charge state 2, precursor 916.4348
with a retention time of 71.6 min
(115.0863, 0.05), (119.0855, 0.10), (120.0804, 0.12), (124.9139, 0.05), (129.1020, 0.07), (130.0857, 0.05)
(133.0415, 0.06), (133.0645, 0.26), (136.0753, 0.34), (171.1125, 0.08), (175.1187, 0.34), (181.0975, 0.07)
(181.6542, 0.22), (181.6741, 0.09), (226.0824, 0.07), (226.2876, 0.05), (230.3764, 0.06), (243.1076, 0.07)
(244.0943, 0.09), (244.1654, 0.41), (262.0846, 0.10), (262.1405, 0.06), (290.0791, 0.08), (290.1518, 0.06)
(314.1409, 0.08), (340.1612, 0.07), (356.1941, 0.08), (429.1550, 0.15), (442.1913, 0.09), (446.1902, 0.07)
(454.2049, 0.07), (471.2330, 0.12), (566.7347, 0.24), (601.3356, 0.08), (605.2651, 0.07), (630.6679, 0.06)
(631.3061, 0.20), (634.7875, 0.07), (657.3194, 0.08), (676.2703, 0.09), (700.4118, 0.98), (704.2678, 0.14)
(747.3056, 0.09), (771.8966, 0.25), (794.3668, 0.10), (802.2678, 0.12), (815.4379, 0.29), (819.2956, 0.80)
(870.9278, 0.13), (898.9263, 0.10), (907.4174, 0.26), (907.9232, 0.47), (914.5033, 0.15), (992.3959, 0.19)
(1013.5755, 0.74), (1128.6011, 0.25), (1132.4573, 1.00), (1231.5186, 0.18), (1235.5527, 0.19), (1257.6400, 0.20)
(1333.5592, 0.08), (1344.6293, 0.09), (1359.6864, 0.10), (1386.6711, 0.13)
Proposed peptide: C(+57.02)EREEDVVDVINQAR
Estimated confidence: 0.99
PTMs: carbamidomethylation on C1 | Molecular formula: C73H122N24O29S | Precursor mass error: +1.1 ppm | Organism: Mycobacterium tuberculosis
Ions assigned: 175.12 = y1, 601.34 = y5, 700.41 = y6, 815.44 = y7, 914.50 = y8, 1013.58 = y9, 1128.60 = y10, 1257.64 = y11, 1386.67 = y12, 771.90 = y13++, 290.08 = b2, 704.27 = b5, 819.30 = b6, 1132.46 = b9, 566.73 = b9++, 1231.52 = b10, 1344.63 = b11, 471.23 = y4-NH3, 429.16 = b3-NH3, 802.27 = b6-NH3, 133.04 = a1, 262.08 = a2, 676.27 = a5, 907.42 = precursor-H2O++, 907.92 = precursor-NH3++, 243.11 = internal-NQ, 356.19 = internal-INQ

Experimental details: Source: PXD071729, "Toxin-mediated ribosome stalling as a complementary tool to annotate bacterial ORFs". The biological source of the sample is Mycobacterium tuberculosis H37Rv. Proteins were proteolysed with trypsin. Acquisition was done on Orbitrap Eclipse.